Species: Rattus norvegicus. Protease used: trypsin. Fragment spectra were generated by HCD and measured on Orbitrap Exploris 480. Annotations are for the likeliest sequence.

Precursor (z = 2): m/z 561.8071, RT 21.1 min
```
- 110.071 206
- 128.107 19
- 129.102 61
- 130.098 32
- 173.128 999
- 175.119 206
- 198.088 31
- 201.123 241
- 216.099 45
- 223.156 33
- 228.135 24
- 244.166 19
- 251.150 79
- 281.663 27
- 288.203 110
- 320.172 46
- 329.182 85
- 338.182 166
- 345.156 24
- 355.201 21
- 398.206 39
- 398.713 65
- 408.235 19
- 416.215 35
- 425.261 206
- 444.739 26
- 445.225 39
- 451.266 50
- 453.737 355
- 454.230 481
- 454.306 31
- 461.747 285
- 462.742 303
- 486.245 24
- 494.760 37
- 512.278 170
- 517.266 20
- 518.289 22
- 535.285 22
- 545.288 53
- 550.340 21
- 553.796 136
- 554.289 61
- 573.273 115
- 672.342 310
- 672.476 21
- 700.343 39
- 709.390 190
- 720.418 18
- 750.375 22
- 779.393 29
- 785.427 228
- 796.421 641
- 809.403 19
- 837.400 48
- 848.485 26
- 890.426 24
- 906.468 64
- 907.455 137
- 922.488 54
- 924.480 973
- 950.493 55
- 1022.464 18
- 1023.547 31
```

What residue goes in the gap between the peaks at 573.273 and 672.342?
They sit 99.069 apart, and that matches valine (V) (residue mass 99.068).

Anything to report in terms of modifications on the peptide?
No, none to report.

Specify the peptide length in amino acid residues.
It has 10 residues.

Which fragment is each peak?
175.119 -> y1 | 486.245 -> y4 | 573.273 -> y5 | 672.342 -> y6 | 785.427 -> y7 | 922.488 -> y8 | 461.747 -> y8^2+ | 518.289 -> y9^2+ | 201.123 -> b2 | 338.182 -> b3 | 451.266 -> b4 | 550.340 -> b5 | 320.172 -> b3-H2O | 173.128 -> a2 | 110.071 -> imm H

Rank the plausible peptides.
SLHLVSSHSR
Posterior probability: 99%
Likely also present: TVQSFHHLR/2 at m/z 562.80, with 288.203 -> y2 | 329.182 -> b3 | 416.215 -> b4 | 425.261 -> y3 | 700.343 -> b6 | 709.390 -> y5 | 796.421 -> y6 | 837.400 -> b7 | 924.480 -> y7 | 1023.547 -> y8